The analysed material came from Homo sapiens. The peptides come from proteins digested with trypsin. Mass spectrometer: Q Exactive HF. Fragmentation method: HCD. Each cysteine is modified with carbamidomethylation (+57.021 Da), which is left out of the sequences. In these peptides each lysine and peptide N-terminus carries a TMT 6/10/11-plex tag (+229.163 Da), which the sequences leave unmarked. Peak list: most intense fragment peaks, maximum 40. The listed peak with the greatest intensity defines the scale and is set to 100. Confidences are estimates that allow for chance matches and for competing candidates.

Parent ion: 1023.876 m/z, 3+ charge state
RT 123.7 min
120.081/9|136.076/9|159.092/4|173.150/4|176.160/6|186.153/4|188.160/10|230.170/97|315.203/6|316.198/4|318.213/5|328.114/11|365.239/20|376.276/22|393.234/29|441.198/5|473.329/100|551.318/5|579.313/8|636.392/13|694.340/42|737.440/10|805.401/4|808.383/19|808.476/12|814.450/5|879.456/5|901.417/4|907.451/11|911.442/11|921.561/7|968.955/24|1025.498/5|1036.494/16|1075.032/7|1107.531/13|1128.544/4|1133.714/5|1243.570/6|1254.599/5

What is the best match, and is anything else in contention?
YWDNVEAFQARPDDLVIATYPK
How sure: confident, 99%

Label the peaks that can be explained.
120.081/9 immonium F|136.076/9 immonium Y|159.092/4 immonium W|173.150/4 unassigned|176.160/6 unassigned|186.153/4 unassigned|188.160/10 unassigned|230.170/97 intact tag|315.203/6 unassigned|316.198/4 unassigned|318.213/5 unassigned|328.114/11 int PDD|365.239/20 a1|376.276/22 y1|393.234/29 b1|441.198/5 int PDDL|473.329/100 y2|551.318/5 a2|579.313/8 b2|636.392/13 y3|694.340/42 b3|737.440/10 y4|805.401/4 b11^2|808.383/19 b4|808.476/12 y5|814.450/5 unassigned|879.456/5 a5|901.417/4 unassigned|907.451/11 b5|911.442/11 b13^2|921.561/7 y6|968.955/24 b14^2|1025.498/5 b15^2|1036.494/16 b6|1075.032/7 b16^2|1107.531/13 b7|1128.544/4 unassigned|1133.714/5 y8|1243.570/6 unassigned|1254.599/5 b8

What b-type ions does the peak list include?
b1, b2, b3, b4, b5, b6, b7, b8, b11, b13, b14, b15 and b16.

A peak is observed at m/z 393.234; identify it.
m/z 393.234 is assigned as b1, that is, the first residue (Y), charge 1+.